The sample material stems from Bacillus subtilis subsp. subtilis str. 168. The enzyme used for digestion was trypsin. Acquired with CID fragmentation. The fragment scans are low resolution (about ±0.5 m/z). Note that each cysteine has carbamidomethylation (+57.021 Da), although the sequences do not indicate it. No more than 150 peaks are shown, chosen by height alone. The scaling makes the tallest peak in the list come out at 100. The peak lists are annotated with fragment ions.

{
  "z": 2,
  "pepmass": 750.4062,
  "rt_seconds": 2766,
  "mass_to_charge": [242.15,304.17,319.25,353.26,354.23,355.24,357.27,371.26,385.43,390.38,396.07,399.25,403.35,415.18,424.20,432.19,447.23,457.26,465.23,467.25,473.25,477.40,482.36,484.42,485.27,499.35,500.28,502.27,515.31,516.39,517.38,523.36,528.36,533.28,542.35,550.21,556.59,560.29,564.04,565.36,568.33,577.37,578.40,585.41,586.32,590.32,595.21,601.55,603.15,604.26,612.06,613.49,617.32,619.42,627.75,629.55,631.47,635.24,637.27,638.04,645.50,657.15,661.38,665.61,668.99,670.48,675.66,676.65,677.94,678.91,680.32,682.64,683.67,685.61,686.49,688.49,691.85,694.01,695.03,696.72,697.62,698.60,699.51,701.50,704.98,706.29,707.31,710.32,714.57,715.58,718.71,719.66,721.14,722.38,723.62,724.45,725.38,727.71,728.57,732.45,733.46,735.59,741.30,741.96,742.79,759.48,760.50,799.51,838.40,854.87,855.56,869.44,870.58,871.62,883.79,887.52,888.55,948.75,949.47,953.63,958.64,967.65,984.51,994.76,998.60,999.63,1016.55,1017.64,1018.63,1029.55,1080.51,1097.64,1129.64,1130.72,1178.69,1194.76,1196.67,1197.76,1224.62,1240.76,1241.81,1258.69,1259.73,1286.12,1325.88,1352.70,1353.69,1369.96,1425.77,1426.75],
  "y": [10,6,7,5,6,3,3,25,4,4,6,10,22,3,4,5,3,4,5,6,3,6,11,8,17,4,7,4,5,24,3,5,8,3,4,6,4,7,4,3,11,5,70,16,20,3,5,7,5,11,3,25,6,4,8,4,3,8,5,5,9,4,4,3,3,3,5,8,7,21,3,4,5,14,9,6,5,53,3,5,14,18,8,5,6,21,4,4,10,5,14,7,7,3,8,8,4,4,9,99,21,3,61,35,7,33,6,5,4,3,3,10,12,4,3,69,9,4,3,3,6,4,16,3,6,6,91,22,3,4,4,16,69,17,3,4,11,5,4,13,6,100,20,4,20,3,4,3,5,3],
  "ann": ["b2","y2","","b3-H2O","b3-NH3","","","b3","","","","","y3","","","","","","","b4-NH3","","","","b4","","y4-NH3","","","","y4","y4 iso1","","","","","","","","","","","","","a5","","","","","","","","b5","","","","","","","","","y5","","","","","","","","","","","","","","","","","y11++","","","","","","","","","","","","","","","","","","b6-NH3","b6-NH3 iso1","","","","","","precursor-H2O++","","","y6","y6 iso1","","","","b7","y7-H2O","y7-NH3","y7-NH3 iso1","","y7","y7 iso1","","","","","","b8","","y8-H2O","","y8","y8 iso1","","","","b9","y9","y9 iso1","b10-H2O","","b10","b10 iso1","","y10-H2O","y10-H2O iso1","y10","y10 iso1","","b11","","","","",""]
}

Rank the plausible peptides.
LKELEQNEIVER
Confidence: 0.99

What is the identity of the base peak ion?
The peak at m/z 1258.69 belongs to y10, i.e. the last 10 residues (ELEQNEIVER), charge 1+.

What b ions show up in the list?
b2, b3, b4, b5, b7, b8, b9, b10 and b11.

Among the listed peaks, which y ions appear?
y2, y3, y4, y5, y6, y7, y8, y9, y10 and y11.